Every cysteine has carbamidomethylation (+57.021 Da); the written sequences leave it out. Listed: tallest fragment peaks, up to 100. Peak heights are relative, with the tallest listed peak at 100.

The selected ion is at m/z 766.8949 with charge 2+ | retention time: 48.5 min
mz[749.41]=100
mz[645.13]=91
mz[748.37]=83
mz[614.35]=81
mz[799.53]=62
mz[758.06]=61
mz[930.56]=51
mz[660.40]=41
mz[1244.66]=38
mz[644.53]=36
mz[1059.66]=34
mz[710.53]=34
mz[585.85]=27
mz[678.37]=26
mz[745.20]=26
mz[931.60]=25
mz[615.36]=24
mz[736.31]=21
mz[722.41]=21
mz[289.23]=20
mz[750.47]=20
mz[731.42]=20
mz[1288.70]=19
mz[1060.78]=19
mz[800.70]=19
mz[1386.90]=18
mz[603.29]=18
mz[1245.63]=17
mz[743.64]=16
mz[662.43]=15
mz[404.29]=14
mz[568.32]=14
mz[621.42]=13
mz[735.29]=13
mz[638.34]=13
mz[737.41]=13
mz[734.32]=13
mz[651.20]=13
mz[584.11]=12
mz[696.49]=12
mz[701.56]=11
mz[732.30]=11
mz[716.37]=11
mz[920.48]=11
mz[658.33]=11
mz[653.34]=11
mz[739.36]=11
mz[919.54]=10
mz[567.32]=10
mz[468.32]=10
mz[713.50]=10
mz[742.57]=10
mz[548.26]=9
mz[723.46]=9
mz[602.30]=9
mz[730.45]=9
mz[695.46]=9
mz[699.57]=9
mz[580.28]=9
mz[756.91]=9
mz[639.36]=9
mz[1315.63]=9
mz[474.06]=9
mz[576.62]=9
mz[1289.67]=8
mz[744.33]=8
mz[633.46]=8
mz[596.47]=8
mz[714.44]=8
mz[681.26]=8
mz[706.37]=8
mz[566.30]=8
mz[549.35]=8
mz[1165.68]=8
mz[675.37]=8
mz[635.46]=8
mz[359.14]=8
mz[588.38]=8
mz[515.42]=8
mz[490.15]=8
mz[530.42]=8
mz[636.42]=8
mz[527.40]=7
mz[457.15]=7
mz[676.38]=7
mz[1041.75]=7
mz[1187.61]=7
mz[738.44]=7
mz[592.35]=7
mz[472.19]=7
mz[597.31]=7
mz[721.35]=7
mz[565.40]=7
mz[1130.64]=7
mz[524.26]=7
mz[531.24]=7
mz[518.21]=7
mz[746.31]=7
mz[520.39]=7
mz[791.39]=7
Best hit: IMTQEMGKPIDAAK, probability 99%
Mods: none
Calculated monoisotopic mass: 1531.7738 Da
Explained intensity: 42%
Bonds covered: 11 of 13
Protein: Aldehyde dehydrogenase family protein (MXAN_0607, Q1DEP8)
Matched peaks: 289.23 (y3); 404.29 (y4); 530.42 (y10++); 565.40 (b10++); 603.29 (b5); 614.35 (y6); 615.36 (y6 M+1); 645.13 (y12++); 706.37 (a6); 710.53 (y13++); 716.37 (b6-H2O); 734.32 (b6); 742.57 (y7); 758.06 (prec-H2O++); 791.39 (b7); 799.53 (y8); 800.70 (y8 M+1); 919.54 (b8); 930.56 (y9); 931.60 (y9 M+1); 1059.66 (y10); 1060.78 (y10 M+1); 1187.61 (y11); 1244.66 (b11); 1245.63 (b11 M+1); 1288.70 (y12); 1289.67 (y12 M+1); 1315.63 (b12)

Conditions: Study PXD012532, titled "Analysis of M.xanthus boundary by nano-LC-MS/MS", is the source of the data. In terms of species, the sample is from Myxococcus xanthus DK 1622. Colony cells at interaction zone scraped from CTT agar, sonicated in PBS, reduced/alkylated, filter desalted, trypsin in-solution digest, ZipTip C18; nano-LC C18 (Reprosil) 120 min gradient, LTQ Orbitrap Velos Pro, DDA top10 CID. The sample: strain: DK1622; material: colony cells from interaction zone; medium: CTT agar (1.5%); pairing: wild type with wild type (non-boundary); genotype: wild type. Digested with trypsin. Which instrument and fragmentation? LTQ Orbitrap Velos and CID. Fragment m/z values are accurate only to about 0.5.